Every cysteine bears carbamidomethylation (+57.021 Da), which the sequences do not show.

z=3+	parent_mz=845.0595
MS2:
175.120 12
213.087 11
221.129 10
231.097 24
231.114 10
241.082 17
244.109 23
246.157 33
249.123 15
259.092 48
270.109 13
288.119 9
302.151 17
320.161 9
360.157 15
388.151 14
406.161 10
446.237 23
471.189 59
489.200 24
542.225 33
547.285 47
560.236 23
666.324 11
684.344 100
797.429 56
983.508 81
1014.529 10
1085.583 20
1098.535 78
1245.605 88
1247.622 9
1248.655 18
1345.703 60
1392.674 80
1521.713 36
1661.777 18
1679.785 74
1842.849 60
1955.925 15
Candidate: EEFTALYGTEFFDWLHTAEAR (firm)
Mods: none
Calculated mass: 2532.1598 Da
Precursor mass error: -1.2 ppm
Intensity explained: 79%
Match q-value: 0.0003
From protein: Multifunctional cyclase-dehydratase-3-O-methyl transferase TcmN (tcmN1, A0ABY3YTA2)
Location: 128-148
Protein's organism: Streptomyces rimosus
Order not shown by the fragments: T4-A5, G8-T9, A18-E19
Assigned peaks: 175.120 y1, 221.129 internal FT-CO, 231.097 a2, 231.114 internal FT-H2O, 241.082 b2-H2O, 246.157 y2, 249.123 internal FT, 259.092 b2, 270.109 internal GTE-H2O, 288.119 internal GTE, 302.151 internal FTA-H2O, 320.161 internal FTA, 388.151 b3-H2O, 406.161 b3, 446.237 y4, 489.200 b4-H2O, 547.285 y5, 560.236 b5-H2O, 684.344 y6, 797.429 y7, 983.508 y8, 1098.535 y9, 1245.605 y10, 1392.674 y11, 1521.713 y12, 1661.777 y14-H2O, 1679.785 y14, 1842.849 y15, 1955.925 y16

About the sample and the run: The biological source of the sample is Streptomyces rimosus subsp. rimosus. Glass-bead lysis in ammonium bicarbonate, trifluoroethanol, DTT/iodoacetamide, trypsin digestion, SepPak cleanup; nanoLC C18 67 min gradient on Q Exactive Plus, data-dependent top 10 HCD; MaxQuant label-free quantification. The sample: material: cells. Digestion protease: trypsin. Processing: isotope clusters collapsed and converted to charge 1; other peaks left as measured.